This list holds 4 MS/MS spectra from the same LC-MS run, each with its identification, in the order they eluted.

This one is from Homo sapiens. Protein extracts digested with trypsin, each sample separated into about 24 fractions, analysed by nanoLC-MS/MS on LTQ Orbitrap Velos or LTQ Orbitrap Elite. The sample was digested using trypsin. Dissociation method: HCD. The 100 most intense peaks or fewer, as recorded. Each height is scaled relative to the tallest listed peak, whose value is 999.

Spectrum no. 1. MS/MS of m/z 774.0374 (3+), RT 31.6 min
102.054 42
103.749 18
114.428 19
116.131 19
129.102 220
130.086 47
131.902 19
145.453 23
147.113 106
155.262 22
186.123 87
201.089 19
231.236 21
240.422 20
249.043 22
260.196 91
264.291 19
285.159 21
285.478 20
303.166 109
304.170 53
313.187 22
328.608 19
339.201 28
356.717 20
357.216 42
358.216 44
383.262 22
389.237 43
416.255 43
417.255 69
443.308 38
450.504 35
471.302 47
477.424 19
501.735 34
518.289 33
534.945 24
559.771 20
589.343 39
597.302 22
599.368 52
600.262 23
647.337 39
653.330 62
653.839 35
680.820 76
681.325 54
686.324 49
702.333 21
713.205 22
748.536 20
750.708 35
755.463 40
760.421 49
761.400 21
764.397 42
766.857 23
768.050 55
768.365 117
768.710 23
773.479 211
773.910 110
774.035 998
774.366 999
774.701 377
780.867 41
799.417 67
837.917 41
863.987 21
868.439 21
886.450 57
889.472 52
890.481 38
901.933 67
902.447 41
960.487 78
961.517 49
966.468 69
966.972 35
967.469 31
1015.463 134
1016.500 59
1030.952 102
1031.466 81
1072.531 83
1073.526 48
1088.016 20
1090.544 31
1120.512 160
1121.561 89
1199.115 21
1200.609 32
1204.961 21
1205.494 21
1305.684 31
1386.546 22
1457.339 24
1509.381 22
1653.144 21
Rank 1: AEERAELSEGKC[+57.0215]AELEEELK
Estimated probability: 99%
Could also be: -
Modified residues: carbamidomethylation on C12; Chemical formula: C95H158N26O39S; Share of listed intensity explained: 28%; Cleavages seen: 14 of 19; Order taken from the database: A1-E2, E3-E6, G10-K11
Assigned peaks: 102.05 is Imm-E; 129.10 is y1-H2O; 130.09 is y1-NH3; 147.11 is y1; 201.09 is b2; 260.20 is y2; 389.24 is y3; 518.29 is y4; 647.34 is y5; 653.33 is y11(2+); 680.82 is b12(2+); 681.33 is b12(2+) M+1; 686.32 is b6; 760.42 is y6; 768.05 is precursor-H2O(3+); 768.37 is precursor-NH3(3+); 780.87 is b14(2+); 799.42 is b7; 868.44 is b8-H2O; 886.45 is b8; 889.47 is y7; 890.48 is y7 M+1; 901.93 is b16(2+); 960.49 is y8; 1015.46 is b9; 1030.95 is b18(2+); 1120.51 is y9; 1200.61 is b11

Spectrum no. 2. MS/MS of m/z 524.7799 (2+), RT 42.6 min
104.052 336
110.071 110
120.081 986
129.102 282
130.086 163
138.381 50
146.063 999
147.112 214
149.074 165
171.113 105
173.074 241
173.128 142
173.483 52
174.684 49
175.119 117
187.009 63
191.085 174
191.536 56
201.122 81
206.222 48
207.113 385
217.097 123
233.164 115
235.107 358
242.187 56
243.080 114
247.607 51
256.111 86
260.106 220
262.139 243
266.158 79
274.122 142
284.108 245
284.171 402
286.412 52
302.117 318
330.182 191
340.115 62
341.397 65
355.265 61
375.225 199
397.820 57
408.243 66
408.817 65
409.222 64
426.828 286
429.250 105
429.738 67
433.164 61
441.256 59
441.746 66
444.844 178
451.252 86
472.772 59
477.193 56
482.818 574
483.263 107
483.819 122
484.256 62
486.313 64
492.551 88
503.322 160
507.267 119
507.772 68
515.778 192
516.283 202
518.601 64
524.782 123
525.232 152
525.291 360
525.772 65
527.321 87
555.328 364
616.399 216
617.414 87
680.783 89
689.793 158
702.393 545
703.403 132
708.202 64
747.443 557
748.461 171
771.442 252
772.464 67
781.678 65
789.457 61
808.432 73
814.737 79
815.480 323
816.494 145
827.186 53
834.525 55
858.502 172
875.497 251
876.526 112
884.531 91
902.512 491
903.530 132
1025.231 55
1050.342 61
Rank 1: [+42.0106]-MQMLKLDK
Estimated probability: 99%
Could also be: -
Modified residues: acetylation on the N-terminus; Chemical formula: C45H81N11O13S2; Share of listed intensity explained: 31%; Cleavages seen: 7 of 7; Order taken from the database: none
Assigned peaks: 104.05 is Imm-M; 129.10 is y1-H2O; 130.09 is y1-NH3; 146.06 is a1; 147.11 is y1; 262.14 is y2; 274.12 is a2; 284.11 is b2-H2O; 302.12 is b2; 375.23 is y3; 429.25 is y7-H2O(2+); 429.74 is y7-NH3(2+); 433.16 is b3; 486.31 is int(MLKL); 503.32 is y4; 515.78 is precursor-H2O(2+); 516.28 is precursor-H2O(2+) M+1; 524.78 is precursor(2+); 616.40 is y5; 747.44 is y6; 875.50 is y7

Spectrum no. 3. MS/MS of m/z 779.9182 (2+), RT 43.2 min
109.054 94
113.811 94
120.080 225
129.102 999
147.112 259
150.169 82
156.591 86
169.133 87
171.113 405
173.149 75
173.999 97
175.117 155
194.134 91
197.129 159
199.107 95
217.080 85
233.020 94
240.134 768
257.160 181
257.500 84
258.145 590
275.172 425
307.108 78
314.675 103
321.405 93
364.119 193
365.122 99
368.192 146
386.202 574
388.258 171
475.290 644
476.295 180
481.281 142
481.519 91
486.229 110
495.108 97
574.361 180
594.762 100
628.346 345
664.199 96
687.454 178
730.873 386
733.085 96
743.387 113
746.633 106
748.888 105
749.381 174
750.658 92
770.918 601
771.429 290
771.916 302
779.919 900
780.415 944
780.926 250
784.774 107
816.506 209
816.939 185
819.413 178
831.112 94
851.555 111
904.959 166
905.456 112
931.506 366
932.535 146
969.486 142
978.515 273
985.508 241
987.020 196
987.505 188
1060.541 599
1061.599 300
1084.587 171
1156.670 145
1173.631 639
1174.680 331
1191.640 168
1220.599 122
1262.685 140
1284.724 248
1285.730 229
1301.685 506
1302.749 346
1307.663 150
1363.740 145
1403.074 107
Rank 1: [+42.0106]-SKQLEDELVSLQK
Estimated probability: 95%
Could also be: -
Modified residues: acetylation on the N-terminus; Chemical formula: C67H115N17O25; Share of listed intensity explained: 49%; Cleavages seen: 10 of 12; Order taken from the database: S1-K2, D6-E7
Assigned peaks: 129.10 is y1-H2O; 147.11 is y1; 240.13 is b2-H2O; 257.16 is y2-H2O; 258.15 is b2; 275.17 is y2; 368.19 is b3-H2O; 386.20 is b3; 388.26 is y3; 475.29 is y4; 476.30 is y4 M+1; 481.28 is b4-H2O; 574.36 is y5; 687.45 is y6; 770.92 is precursor-H2O(2+); 779.92 is precursor(2+); 780.42 is precursor(2+) M+1; 931.51 is y8; 1060.54 is y9; 1173.63 is y10; 1301.69 is y11

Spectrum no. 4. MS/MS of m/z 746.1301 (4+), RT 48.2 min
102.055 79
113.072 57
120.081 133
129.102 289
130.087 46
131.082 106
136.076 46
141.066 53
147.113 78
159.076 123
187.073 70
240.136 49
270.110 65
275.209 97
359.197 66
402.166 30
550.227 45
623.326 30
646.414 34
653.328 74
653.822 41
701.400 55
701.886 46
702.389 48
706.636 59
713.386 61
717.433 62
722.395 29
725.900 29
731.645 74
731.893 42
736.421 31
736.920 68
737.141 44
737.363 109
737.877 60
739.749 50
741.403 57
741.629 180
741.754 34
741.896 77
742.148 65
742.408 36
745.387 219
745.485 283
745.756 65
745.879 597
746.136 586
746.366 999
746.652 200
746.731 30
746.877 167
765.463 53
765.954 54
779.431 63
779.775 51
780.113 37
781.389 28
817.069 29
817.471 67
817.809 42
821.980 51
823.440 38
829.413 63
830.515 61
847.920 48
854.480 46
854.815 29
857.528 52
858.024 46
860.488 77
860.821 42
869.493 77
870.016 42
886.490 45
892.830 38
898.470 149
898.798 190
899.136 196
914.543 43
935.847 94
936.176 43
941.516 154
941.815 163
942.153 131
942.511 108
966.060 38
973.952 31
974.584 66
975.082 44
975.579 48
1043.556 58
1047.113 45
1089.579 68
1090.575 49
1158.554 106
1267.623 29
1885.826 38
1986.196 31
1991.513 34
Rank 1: GTEDELDKYSEALKDAQEKLELAEKK at M+1
Estimated probability: 90%
Could also be: -
Modified residues: none; Chemical formula: C128H210N32O49; Share of listed intensity explained: 33%; Cleavages seen: 7 of 25; Order taken from the database: G1-T2, D4-L6, D7-A12, L13-K19, L20-E24
Assigned peaks: 102.06 is Imm-E; 129.10 is y1-H2O; 130.09 is y1-NH3; 131.08 is a2; 136.08 is Imm-Y; 141.07 is b2-H2O; 147.11 is y1; 159.08 is b2; 270.11 is b3-H2O; 275.21 is y2; 741.63 is precursor-NH3(4+); 745.88 is precursor(4+); 746.14 is precursor(4+) M+1; 779.43 is y20(3+); 781.39 is b14-H2O(2+); 821.98 is y14(2+); 830.52 is y7; 898.47 is y23(3+); 898.80 is y23(3+) M+1; 899.14 is y23(3+) M+2